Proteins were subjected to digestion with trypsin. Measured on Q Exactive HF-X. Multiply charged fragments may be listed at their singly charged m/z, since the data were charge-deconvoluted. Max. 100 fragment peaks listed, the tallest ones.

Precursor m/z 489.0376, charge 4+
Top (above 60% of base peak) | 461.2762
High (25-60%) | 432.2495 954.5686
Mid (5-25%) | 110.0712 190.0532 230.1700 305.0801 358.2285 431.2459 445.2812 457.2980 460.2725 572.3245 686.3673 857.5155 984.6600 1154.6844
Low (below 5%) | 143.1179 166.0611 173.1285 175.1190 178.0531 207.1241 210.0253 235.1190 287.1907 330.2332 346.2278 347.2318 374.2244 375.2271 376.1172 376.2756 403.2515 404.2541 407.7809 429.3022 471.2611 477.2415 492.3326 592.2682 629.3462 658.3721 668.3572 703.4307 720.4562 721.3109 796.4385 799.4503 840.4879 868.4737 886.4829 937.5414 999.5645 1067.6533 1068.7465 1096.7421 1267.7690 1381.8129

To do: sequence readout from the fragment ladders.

Charge 4+ and m/z 489.0376 put the neutral mass of the precursor at 1952.121 Da.

In the y series, reading runs from the C-terminus and begins at water plus a proton (19.018):
y1 175.1190: +156.1012 = R
y? 720.4562: +545.3372 = an open gap
y? 857.5155: +137.0593 = H
y? 954.5686: +97.0531 = P
y? 1067.6533: +113.0847 = L/I
y? 1154.6844: +87.0311 = S
y? 1267.7690: +113.0846 = L/I
y? 1381.8129: +114.0439 = tentatively N, or G + G
MH+ minus the last y ion: 571.32 = an open gap

We read the b series from the N-terminus, starting from a proton (1.007):
b1 287.1907: +286.1834 = G with the terminal +229.16
b2 358.2285: +71.0378 = A
b3 457.2980: +99.0695 = V
b4 572.3245: +115.0265 = D
b5 629.3462: +57.0217 = G
b6 686.3673: +57.0211 = G
b7 799.4503: +113.0830 = L/I
b8 886.4829: +87.0326 = S
b9 999.5645: +113.0816 = L/I

Together the steps give (tmt)-GAVDGGLSLPH[545.3372]R, with each open stretch written as its mass. Each L may be isoleucine.

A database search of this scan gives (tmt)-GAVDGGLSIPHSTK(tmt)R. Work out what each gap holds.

STK(tmt) weighs 545.338, for the gap of 545.3372.
The whole peptide comes to 1952.121 Da, against 1952.121 measured.

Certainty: very strong, 99%
Peak annotations: {"immonium H": 110.07, "y1": 175.12, "internal-PH-CO": 207.12, "intact tag": 230.17, "internal-PH": 235.12, "b1": 287.19, "a2": 330.23, "b2": 358.23, "a3": 429.30, "b3": 457.30, "y11^3": 461.28, "b4": 572.32, "b5": 629.35, "a6": 658.37, "b6-H2O": 668.36, "b6": 686.37, "y4-NH3": 703.43, "y4": 720.46, "b7": 799.45, "y5-NH3": 840.49, "y5": 857.52, "b8-H2O": 868.47, "b8": 886.48, "y6-NH3": 937.54, "y6": 954.57, "b9": 999.56, "y7": 1067.65, "y8": 1154.68, "y9": 1267.77, "y11": 1381.81}